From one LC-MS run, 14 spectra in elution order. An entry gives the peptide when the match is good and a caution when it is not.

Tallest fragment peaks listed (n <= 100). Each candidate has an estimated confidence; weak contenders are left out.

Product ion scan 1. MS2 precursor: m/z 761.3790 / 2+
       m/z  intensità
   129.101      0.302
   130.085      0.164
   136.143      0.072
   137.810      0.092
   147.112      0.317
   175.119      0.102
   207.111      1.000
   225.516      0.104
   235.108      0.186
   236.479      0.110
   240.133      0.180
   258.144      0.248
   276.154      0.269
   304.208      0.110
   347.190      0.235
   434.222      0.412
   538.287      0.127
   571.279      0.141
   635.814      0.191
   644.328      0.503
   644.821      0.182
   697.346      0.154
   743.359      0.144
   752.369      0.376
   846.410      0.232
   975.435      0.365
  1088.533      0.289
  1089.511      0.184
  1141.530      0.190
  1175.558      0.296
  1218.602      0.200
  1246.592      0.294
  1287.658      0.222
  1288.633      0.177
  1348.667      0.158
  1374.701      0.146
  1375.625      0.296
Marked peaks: 147.112 (y1 +K), 276.154 (y2 +E), 347.190 (y3 +A), 434.222 (y4 +S), 538.287 (y9(2+)), 1287.658 (y11 +PD), 644.328 (y11(2+)), 235.108 (b2 +SF), 846.410 (b7), 975.435 (b8 +E), 1088.533 (b9 +I), 1175.558 (b10 +S), 1246.592 (b11 +A), 1375.625 (b12 +E), 129.101 (y1-H2O), 130.085 (y1-NH3), 258.144 (y2-H2O), 635.814 (y11-NH3(2+)), 207.111 (a2), 1218.602 (a11), 752.369 (p-H2O(2+))
Best match: SFPDRKDEISAEK
ID confidence: 99%

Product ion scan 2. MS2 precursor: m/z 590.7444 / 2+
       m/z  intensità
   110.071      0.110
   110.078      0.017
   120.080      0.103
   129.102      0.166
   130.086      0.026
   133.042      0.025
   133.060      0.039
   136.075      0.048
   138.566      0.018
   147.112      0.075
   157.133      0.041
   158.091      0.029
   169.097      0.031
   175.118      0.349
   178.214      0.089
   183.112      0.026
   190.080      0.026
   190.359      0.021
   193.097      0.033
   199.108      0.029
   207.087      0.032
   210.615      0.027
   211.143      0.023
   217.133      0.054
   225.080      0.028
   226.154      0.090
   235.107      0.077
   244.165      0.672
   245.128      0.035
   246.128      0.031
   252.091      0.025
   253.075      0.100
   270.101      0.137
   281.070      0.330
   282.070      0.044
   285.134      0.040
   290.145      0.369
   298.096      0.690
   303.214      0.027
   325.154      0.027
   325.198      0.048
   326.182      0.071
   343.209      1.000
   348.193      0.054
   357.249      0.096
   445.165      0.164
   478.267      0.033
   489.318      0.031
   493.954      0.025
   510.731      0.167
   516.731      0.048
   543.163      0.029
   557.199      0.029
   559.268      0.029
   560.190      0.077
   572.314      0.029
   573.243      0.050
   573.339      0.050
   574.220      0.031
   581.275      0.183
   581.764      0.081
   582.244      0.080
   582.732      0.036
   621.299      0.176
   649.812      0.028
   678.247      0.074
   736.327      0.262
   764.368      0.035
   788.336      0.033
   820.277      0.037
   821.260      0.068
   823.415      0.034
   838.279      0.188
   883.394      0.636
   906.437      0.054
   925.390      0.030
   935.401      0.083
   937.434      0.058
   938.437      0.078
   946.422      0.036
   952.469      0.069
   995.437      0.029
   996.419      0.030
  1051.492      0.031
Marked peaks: 175.118 (y1 +R), 343.209 (y3 +PA), 621.299 (y5 +YD), 736.327 (y6 +D), 883.394 (y7 +F), 510.731 (y8(2+) +H), 298.096 (b2 +C[Carbamidomethyl]H), 445.165 (b3 +F), 560.190 (b4 +D), 838.279 (b6 +YD), 158.091 (y1-NH3), 325.198 (y3-H2O), 326.182 (y3-NH3), 820.277 (b6-H2O), 133.042 (a1), 270.101 (a2), 169.097 (internal-PA), 285.134 (internal-HF), 110.071 (immonium H), 120.080 (immonium F), 136.075 (immonium Y)
Best match: C[Carbamidomethyl]HFDYDPAR
ID confidence: 99%

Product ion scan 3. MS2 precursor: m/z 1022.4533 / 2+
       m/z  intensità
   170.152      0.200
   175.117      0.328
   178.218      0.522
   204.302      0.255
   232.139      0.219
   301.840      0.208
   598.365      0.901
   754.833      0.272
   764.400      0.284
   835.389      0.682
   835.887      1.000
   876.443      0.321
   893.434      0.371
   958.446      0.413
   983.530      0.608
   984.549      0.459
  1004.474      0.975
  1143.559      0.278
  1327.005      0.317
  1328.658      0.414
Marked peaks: 175.117 (y1 +R), 232.139 (y2 +G), 598.365 (y6), 983.530 (y9 +PC[Carbamidomethyl]K), 1143.559 (y10 +C[Carbamidomethyl]), 1328.658 (y12 +GQ), 835.389 (y15(2+) +PED), 835.887 (y15(2+) iso1)
Best match: VC[Carbamidomethyl]DPEDGQC[Carbamidomethyl]PC[Carbamidomethyl]KPGVIGR
ID confidence: 90%

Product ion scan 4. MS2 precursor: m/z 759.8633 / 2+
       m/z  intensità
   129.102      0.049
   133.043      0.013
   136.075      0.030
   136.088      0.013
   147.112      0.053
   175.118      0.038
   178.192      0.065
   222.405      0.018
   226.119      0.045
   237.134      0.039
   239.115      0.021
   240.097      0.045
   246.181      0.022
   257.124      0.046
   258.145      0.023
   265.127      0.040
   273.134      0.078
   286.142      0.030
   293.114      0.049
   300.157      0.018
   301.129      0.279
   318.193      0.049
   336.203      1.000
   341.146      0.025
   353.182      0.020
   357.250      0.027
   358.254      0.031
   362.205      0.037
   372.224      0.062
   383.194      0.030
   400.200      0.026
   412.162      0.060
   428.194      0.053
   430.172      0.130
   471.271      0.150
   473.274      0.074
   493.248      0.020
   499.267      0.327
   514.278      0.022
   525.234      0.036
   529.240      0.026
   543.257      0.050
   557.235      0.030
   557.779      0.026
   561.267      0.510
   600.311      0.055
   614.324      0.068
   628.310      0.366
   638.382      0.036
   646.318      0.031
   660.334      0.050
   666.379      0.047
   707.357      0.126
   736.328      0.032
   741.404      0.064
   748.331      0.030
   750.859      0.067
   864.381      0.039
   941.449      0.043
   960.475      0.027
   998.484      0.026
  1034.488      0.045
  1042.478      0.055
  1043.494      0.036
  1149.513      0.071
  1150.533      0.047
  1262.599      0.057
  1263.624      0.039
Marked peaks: 147.112 (y1 +K), 362.205 (y3 +SQ), 493.248 (y4 +M), 736.328 (y6 +NE), 864.381 (y7 +Q), 1034.488 (y9 +GL), 1149.513 (y10 +D), 1262.599 (y11 +I), 257.124 (b2 +QQ), 129.102 (y1-H2O), 258.145 (y2-NH3), 239.115 (b2-H2O), 240.097 (b2-NH3), 353.182 (b3-NH3), 525.234 (b5-NH3), 750.859 (p-H2O(2+))
Best match: QQIDGLQNEMSQK
ID confidence: 90%

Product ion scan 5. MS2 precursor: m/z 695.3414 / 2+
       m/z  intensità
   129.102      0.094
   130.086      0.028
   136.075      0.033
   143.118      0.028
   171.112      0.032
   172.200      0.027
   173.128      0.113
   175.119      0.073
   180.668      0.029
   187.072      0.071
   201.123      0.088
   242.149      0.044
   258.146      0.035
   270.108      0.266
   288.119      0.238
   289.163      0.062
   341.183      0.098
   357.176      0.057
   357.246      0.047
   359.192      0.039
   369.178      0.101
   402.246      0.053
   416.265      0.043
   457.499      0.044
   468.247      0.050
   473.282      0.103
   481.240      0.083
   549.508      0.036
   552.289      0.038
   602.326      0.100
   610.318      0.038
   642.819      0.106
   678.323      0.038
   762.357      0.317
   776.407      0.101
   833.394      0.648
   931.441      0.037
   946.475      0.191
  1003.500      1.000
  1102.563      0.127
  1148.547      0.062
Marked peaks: 175.119 (y1 +R), 289.163 (y2 +N), 402.246 (y3 +I), 473.282 (y4 +A), 602.326 (y5 +E), 762.357 (y6 +C[Carbamidomethyl]), 833.394 (y7 +A), 946.475 (y8 +L), 1003.500 (y9 +G), 1102.563 (y10 +V), 187.072 (b2 +AD), 288.119 (b3 +T), 270.108 (b3-H2O), 369.178 (b4-H2O), 610.318 (b7-H2O), 143.118 (internal-GL-CO), 171.112 (internal-GL), 173.128 (internal-TV-CO), 201.123 (internal-TV), 242.149 (internal-GLA), 258.146 (internal-TVG)
Best match: ADTVGLAC[Carbamidomethyl]EAINR
ID confidence: 99%

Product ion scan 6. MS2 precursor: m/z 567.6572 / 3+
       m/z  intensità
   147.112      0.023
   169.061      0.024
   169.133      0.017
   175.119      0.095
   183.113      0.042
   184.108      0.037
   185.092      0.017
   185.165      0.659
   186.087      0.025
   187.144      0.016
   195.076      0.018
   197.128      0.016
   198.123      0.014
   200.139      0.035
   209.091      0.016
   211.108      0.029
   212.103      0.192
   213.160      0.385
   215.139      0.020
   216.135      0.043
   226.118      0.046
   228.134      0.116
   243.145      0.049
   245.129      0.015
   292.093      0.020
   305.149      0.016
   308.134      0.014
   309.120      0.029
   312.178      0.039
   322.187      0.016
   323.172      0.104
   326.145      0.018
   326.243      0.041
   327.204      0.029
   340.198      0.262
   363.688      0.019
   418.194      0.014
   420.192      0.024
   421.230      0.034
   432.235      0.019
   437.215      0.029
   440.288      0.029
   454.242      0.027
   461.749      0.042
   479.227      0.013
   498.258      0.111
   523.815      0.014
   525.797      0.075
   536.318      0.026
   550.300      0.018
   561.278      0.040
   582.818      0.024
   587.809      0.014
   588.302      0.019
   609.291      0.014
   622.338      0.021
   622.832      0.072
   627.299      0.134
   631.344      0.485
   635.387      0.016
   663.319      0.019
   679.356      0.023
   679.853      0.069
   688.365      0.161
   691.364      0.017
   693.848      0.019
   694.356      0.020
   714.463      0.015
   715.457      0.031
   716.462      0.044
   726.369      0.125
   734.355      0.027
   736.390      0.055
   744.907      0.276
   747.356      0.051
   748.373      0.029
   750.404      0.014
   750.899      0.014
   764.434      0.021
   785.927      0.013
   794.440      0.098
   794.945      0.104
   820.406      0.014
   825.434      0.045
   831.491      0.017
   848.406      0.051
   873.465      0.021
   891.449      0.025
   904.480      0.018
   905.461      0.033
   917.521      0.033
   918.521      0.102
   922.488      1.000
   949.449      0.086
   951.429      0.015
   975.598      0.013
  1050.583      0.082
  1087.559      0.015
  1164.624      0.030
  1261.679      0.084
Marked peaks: 175.119 (y1 +R), 312.178 (y2 +H), 498.258 (y3 +W), 627.299 (y4 +E), 726.369 (y5 +V), 363.688 (y5(2+)), 825.434 (y6 +V), 922.488 (y7 +P), 461.749 (y7(2+)), 1050.583 (y8 +K), 525.797 (y8(2+)), 1164.624 (y9 +N), 582.818 (y9(2+)), 1261.679 (y10 +P), 631.344 (y10(2+)), 688.365 (y11(2+) +N), 744.907 (y12(2+) +L), 794.440 (y13(2+) +V), 213.160 (b2 +IV), 326.243 (b3 +L), 440.288 (b4 +N), 975.598 (b9), 609.291 (y4-H2O), 305.149 (y4-H2O(2+)), 904.480 (y7-H2O), 905.461 (y7-NH3), 622.338 (y10-H2O(2+)), 622.832 (y10-NH3(2+)), 679.356 (y11-H2O(2+)), 679.853 (y11-NH3(2+)), 736.390 (y12-NH3(2+)), 785.927 (y13-NH3(2+)), 185.165 (a2), 169.133 (internal-PV-CO), 184.108 (internal-NP-CO), 197.128 (internal-PV), 200.139 (internal-LN-CO), 212.103 (internal-NP), 228.134 (internal-LN), 243.145 (internal-NK), 326.145 (internal-NPN), 327.204 (internal-VLN), 340.198 (internal-PNK), 454.242 (internal-NPNK), 536.318 (internal-PNKPV), 635.387 (internal-PNKPVV), 748.373 (internal-PVVEWH), 794.945 (y13(2+) iso1)
Best match: IVLNPNKPVVEWHR
ID confidence: 99%

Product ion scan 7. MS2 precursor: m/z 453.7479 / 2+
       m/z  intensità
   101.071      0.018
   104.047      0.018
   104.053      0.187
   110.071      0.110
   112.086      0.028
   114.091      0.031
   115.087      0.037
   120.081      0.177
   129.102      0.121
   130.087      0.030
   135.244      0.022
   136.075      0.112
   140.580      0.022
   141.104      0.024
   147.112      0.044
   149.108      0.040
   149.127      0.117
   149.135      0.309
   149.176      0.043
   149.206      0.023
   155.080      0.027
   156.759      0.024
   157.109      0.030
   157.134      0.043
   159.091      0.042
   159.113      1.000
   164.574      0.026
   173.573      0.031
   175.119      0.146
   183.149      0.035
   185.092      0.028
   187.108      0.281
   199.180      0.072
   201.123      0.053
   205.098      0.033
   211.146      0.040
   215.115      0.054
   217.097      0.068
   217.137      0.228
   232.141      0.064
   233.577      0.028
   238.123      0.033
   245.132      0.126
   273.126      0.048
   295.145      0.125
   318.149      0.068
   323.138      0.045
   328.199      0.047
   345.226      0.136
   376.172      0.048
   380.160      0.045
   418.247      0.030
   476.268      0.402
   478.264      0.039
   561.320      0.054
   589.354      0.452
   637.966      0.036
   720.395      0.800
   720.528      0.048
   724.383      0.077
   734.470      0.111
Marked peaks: 175.119 (y1 +R), 232.141 (y2 +G), 345.226 (y3 +L), 476.268 (y4 +M), 589.354 (y5 +L), 720.395 (y6 +M), 187.108 (b2 +SV), 318.149 (b3 +M), 157.109 (y1-H2O), 215.115 (y2-NH3), 328.199 (y3-NH3), 159.113 (a2), 217.137 (internal-ML-CO), 245.132 (internal-ML), 376.172 (internal-MLM), 104.053 (immonium M), 112.086 (immonium R-NH3)
Best match: SVMLMLGR
ID confidence: 99%

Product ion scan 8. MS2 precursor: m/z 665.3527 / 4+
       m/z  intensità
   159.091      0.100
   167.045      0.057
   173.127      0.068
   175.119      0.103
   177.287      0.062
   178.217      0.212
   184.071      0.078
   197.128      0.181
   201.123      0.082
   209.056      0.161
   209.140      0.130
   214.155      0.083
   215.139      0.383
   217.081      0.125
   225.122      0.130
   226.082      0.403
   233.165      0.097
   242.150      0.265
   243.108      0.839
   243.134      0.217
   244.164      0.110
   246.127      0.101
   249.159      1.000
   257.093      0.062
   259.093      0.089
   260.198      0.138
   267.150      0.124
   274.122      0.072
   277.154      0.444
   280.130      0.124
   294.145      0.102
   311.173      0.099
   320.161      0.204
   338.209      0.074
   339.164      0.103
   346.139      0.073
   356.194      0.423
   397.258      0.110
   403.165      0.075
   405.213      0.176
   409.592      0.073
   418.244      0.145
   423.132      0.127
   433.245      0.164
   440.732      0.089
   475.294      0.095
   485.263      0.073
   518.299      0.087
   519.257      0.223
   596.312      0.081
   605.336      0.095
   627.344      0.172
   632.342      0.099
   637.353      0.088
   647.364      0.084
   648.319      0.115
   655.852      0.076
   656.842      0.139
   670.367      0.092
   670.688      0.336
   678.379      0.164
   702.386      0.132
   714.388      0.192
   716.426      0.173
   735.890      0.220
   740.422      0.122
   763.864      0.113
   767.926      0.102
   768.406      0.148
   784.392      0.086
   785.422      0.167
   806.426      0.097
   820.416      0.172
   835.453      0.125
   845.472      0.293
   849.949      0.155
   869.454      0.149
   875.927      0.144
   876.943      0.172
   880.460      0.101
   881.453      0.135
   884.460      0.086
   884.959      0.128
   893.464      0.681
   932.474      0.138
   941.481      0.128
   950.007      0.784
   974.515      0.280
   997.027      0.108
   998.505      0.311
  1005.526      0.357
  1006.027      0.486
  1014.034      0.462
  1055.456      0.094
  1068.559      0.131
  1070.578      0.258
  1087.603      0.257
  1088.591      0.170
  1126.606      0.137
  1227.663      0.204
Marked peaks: 260.198 (y2 +IK), 397.258 (y3 +H), 627.344 (y5 +TE), 740.422 (y6 +L), 998.505 (y8 +EE), 1126.606 (y9 +K), 1227.663 (y10 +T), 678.379 (y11(2+) +K), 735.890 (y12(2+) +D), 785.422 (y13(2+) +V), 849.949 (y14(2+) +E), 893.464 (y15(2+) +S), 950.007 (y16(2+) +L), 1014.034 (y17(2+) +Q), 1070.578 (y18(2+) +I), 768.406 (y19(3+) +Y), 243.108 (b2 +NQ), 356.194 (b3 +I), 519.257 (b4 +Y), 632.342 (b5 +I), 605.336 (y10-H2O(2+)), 884.460 (y15-H2O(2+)), 884.959 (y15-NH3(2+)), 941.481 (y16-NH3(2+)), 1005.526 (y17-NH3(2+)), 226.082 (b2-NH3), 339.164 (b3-NH3), 405.213 (internal-QIY), 518.299 (internal-QIYI), 1006.027 (y17-NH3(2+) iso1)
Best match: NQIYIQLSEVDKTKEELTEHIK
ID confidence: 99%
Probably mixed in: EILEELQLNTK [z=2] - 243.134 (b2), 485.263 (b4), 716.426 (y6), 845.472 (y7), 974.515 (y8), 1087.603 (y9)

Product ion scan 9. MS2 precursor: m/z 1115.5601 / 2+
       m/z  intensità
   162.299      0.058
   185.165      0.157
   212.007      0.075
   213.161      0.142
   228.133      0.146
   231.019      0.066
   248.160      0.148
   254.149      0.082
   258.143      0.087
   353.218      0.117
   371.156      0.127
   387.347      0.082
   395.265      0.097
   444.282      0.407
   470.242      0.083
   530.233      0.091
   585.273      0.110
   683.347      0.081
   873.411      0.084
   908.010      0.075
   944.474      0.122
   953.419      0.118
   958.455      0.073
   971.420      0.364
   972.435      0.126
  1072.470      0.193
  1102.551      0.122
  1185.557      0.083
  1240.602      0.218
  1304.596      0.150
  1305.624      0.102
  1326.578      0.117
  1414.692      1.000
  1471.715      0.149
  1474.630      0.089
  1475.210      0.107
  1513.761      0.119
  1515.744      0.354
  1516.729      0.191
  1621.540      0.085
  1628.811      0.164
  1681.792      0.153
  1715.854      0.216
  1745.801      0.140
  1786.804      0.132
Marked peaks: 248.160 (y2 +TK), 444.282 (y4 +PV), 944.474 (y8), 1102.551 (y10 +GT), 1414.692 (y13 +PSQ), 1515.744 (y14 +T), 1628.811 (y15 +L), 1715.854 (y16 +S), 585.273 (b6-NH3)
Best match: GVLNMSLTPSQGTHTFDPVTK
ID confidence: 90%

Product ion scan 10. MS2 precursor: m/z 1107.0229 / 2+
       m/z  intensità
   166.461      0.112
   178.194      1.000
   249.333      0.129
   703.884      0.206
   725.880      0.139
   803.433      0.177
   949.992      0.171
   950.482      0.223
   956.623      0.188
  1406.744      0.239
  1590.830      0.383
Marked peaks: 803.433 (y6), 1406.744 (y13), 703.884 (y13(2+)), 1590.830 (y15 +PS)
Best match: DEAC[Carbamidomethyl]FPSPGAGALHWELLSR
ID confidence: 60%

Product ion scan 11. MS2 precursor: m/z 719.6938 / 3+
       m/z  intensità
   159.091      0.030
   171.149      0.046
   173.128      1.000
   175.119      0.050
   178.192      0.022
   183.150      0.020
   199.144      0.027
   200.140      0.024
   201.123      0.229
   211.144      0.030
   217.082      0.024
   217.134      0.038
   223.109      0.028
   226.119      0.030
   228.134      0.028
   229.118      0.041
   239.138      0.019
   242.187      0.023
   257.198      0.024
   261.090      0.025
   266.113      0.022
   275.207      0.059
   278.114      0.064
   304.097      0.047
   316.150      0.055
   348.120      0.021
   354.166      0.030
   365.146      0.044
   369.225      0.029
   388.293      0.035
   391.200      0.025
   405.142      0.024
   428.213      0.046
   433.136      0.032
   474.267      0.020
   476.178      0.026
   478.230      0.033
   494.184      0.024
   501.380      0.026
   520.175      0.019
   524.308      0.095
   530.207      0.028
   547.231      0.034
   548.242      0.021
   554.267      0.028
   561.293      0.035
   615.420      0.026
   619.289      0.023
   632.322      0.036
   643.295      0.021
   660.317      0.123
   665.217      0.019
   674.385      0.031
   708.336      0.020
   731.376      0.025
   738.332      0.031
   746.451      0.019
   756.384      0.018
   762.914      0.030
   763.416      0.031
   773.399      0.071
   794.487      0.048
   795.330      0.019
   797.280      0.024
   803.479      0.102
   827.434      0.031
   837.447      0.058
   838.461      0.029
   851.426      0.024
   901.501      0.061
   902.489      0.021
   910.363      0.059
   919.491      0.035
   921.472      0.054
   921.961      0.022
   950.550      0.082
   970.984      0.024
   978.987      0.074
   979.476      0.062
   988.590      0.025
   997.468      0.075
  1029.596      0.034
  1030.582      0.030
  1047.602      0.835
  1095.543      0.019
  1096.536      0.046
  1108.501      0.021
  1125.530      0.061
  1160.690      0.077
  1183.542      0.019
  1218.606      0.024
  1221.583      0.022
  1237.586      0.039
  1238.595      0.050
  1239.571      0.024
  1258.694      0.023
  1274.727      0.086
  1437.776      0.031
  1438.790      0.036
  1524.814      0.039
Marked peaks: 275.207 (y2 +KK), 388.293 (y3 +I), 501.380 (y4 +I), 615.420 (y5 +N), 746.451 (y6 +M), 803.479 (y7 +G), 950.550 (y8 +F), 1047.602 (y9 +P), 524.308 (y9(2+)), 1160.690 (y10 +L), 1274.727 (y11 +N), 1437.776 (y12 +Y), 1524.814 (y13 +S), 762.914 (y13(2+)), 827.434 (y14(2+) +E), 921.472 (y16(2+) +GM), 978.987 (y17(2+) +D), 201.123 (b2 +SL), 316.150 (b3 +D), 257.198 (y2-H2O), 1030.582 (y9-NH3), 997.468 (b18-NH3(2+)), 173.128 (a2), 183.150 (internal-LP-CO), 200.140 (internal-NL-CO), 211.144 (internal-LP), 217.082 (internal-ES), 228.134 (internal-NL), 229.118 (internal-LD), 242.187 (internal-IK), 261.090 (internal-ME), 278.114 (internal-YN), 304.097 (internal-DGM), 348.120 (internal-MES), 365.146 (internal-SYN), 391.200 (internal-YNL), 405.142 (internal-GMES), 433.136 (internal-DGME), 478.230 (internal-SYNL), 494.184 (internal-ESYN), 547.231 (internal-PFGMN), 660.317 (internal-PFGMNI), 763.416 (y13(2+) iso1), 1438.790 (y12 iso1)
Best match: SLDGMESYNLPFGMNIIKK
ID confidence: 99%
Probably mixed in: LSIQC[Carbamidomethyl]YLSALDR [z=2] - 175.119 (y1), 474.267 (y4), 674.385 (y6), 837.447 (y7), 1125.530 (y9)

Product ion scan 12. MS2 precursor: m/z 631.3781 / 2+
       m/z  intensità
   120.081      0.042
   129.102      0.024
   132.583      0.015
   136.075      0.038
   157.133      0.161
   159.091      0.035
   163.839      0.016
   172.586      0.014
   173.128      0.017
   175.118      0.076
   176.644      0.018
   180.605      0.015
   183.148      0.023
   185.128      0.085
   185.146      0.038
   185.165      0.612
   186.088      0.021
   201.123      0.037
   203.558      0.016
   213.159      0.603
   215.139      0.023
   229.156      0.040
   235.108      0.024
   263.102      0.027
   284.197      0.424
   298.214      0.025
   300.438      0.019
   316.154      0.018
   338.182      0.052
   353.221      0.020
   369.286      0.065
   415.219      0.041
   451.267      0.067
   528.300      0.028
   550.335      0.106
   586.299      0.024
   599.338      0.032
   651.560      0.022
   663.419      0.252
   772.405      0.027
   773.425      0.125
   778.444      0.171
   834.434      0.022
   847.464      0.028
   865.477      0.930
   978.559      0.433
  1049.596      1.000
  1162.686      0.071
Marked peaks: 175.118 (y1 +R), 338.182 (y2 +Y), 451.267 (y3 +I), 550.335 (y4 +V), 663.419 (y5 +L), 778.444 (y6 +D), 865.477 (y7 +S), 978.559 (y8 +I), 1049.596 (y9 +A), 1162.686 (y10 +L), 213.159 (b2 +VL), 284.197 (b3 +A), 599.338 (b6 +ISD), 847.464 (y7-H2O), 185.165 (a2), 157.133 (internal-LA-CO), 173.128 (internal-IS-CO), 185.128 (internal-LA), 201.123 (internal-IS), 298.214 (internal-LAI), 415.219 (internal-SDLV), 136.075 (immonium Y)
Best match: VLAISDLVIYR
ID confidence: 99%

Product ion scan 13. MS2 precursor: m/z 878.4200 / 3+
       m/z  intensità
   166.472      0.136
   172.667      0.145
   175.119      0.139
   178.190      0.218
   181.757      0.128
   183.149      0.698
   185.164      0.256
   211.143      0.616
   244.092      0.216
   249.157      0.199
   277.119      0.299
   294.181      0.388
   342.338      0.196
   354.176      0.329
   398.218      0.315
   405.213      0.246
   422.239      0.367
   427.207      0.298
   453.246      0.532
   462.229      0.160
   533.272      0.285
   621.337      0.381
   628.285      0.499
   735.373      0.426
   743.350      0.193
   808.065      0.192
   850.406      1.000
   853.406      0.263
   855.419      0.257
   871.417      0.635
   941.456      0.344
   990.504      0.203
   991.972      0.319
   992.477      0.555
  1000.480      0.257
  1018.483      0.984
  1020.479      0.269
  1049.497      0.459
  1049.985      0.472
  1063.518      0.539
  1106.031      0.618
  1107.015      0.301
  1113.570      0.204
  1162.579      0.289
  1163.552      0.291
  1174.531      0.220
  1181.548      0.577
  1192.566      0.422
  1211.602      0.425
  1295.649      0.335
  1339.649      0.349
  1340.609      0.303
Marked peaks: 294.181 (y2 +FK), 422.239 (y3 +Q), 621.337 (y5 +AQ), 735.373 (y6 +N), 850.406 (y7 +D), 1063.518 (y9 +NV), 1192.566 (y10 +E), 211.143 (b2 +LP), 743.350 (b8), 871.417 (b9 +Q), 1018.483 (b10 +F), 1181.548 (b11 +Y), 405.213 (y3-NH3), 533.272 (y4-NH3), 853.406 (b9-H2O), 1000.480 (b10-H2O), 1163.552 (b11-H2O), 183.149 (a2), 244.092 (internal-EN), 277.119 (internal-FE)
Best match: LPSTGEGTQFYLFENVDNAQQFK
ID confidence: 99%

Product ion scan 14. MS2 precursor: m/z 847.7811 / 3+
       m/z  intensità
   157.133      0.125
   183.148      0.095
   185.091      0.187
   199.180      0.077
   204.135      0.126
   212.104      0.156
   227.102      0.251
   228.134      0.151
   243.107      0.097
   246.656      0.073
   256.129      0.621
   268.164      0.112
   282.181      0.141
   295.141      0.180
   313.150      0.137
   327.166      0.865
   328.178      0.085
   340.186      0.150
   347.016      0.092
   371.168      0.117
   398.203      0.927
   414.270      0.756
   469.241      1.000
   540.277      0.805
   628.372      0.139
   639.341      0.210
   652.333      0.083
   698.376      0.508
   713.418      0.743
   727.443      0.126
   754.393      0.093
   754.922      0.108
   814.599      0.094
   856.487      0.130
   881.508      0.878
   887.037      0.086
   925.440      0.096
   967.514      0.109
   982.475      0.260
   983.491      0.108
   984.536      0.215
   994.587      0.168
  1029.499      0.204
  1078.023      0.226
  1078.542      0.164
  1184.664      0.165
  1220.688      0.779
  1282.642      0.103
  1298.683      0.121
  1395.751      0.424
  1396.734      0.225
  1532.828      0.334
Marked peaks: 713.418 (y7), 881.508 (y9 +PA), 994.587 (y10 +L), 1220.688 (y12 +PE), 1532.828 (y15 +PSQ), 185.091 (b2 +[Acetyl]-AA), 256.129 (b3 +A), 327.166 (b4 +A), 398.203 (b5 +A), 469.241 (b6 +A), 540.277 (b7 +A), 639.341 (b8 +V), 228.134 (a3), 227.102 (internal-PE), 243.107 (internal-GGQ), 268.164 (internal-PGL), 282.181 (internal-LPA), 295.141 (internal-QPS-H2O), 313.150 (internal-QPS), 340.186 (internal-PEL), 371.168 (internal-GGQQ), 652.333 (internal-PSQPEL)
Best match: [Acetyl]-AAAAAAAVGGQQPSQPELPAPGLALDK
ID confidence: 90%

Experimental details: The sample was prepared from Homo sapiens. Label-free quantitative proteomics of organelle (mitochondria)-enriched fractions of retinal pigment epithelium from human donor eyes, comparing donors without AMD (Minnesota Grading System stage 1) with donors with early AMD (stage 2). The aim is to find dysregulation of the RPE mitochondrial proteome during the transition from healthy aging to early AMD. Sample conditions: material: retinal pigment epithelium, organelle-enriched fraction; clinical group: early AMD (Minnesota Grading System stage 2). Digestion of the proteins employed trypsin. Instrument used: Orbitrap Fusion Lumos.